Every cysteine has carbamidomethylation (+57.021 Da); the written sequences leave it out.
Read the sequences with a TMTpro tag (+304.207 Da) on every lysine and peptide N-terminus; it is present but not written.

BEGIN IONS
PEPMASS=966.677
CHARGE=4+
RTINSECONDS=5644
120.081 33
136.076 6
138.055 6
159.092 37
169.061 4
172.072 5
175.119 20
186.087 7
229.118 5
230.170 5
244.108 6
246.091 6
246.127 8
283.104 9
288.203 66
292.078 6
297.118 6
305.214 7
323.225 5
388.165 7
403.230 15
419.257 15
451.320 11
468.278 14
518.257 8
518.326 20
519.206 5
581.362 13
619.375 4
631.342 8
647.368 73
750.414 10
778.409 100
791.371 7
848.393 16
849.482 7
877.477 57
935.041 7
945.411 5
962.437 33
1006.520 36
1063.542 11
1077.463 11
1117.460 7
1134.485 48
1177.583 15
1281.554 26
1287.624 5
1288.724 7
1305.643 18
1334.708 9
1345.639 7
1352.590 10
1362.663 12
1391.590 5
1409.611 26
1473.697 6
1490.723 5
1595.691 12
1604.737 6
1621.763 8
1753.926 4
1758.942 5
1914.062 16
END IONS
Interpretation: NVEMVEGNQGQMCINMEWGAFGDNGCLDDIR (99%)
Molecular formula: C153[13C]7H248N44[15N]2O55S5; Matched intensity: 87%; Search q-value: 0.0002; Species: Rattus norvegicus; Order not fixed by the main ion series: C13-E17
Interpreted peaks: 120.081: imm F, 159.092: imm W, 172.072: int GN, 175.119: y1, 186.087: int QG, 229.118: int VE, 244.108: int WG, 246.091: int NM, 288.203: y2, 292.078: int MC, 305.214: whole tag, 388.165: int CIN, 403.230: y3, 419.257: b1, 518.257: y4, 518.326: b2, 519.206: int MCIN, 619.375: a3, 631.342: y5, 647.368: b3, 750.414: a4, 778.409: b4, 791.371: y6, 848.393: y7, 849.482: a5, 877.477: b5, 945.411: y8-NH3, 962.437: y8, 1006.520: b6, 1063.542: b7, 1077.463: y9, 1117.460: y10-NH3, 1134.485: y10, 1177.583: b8, 1281.554: y11, 1287.624: b9-H2O, 1305.643: b9, 1345.639: b10-NH3, 1352.590: y12, 1362.663: b10, 1391.590: y13-H2O, 1409.611: y13, 1473.697: b11-NH3, 1490.723: b11, 1595.691: y14, 1604.737: b12-NH3, 1621.763: b12

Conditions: Sample species: Rattus norvegicus. The sample: material: hippocampus; time: young adult (8 weeks old at start); tmt mix: ethanol gavage and water gavage rats; fraction: 17. Digestion enzyme: trypsin. Analysis was carried out on Q Exactive HF.